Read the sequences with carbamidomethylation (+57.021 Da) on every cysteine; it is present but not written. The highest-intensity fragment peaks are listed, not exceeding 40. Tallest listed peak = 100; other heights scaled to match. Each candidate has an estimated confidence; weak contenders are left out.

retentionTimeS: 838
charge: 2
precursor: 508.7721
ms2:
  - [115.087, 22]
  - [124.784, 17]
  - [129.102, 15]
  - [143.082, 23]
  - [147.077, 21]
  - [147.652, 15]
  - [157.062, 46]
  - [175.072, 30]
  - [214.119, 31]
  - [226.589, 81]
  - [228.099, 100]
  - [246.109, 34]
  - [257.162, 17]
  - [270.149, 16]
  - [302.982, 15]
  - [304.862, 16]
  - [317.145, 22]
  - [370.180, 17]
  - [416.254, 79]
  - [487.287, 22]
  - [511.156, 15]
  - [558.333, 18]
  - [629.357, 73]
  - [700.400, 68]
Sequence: SSAAAAAAPATK
Est. probability: 99%
PTMs: none
Molecular formula: C42H73N13O16
From protein: Photosystem I reaction center subunit II-1, chloroplastic (psaD1, Q9S7H1)
Position in protein: 50-61
Protein's organism: Arabidopsis thaliana
Observed mass: 1015.530 Da
Matched peaks: {"int(AA-CO)": 115.087, "y1-H2O+": 129.102, "int(AA)": 143.082, "a2+": 147.077, "b2-H2O+": 157.062, "b2+": 175.072, "int(AAA)": 214.119, "b3-H2O+": 228.099, "b3+": 246.109, "b4+": 317.145, "y4+": 416.254, "y5+": 487.287, "y6+": 558.333, "y7+": 629.357, "y8+": 700.400}

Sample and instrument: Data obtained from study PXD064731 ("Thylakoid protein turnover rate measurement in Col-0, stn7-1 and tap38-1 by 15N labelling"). Sample: Arabidopsis thaliana. Experimental condition: strain: Col-0; genotype: wild type; treatment: 15N metabolic labelling. Proteolysis was carried out with trypsin. Fragment spectra were generated by HCD and measured on Orbitrap Exploris 240.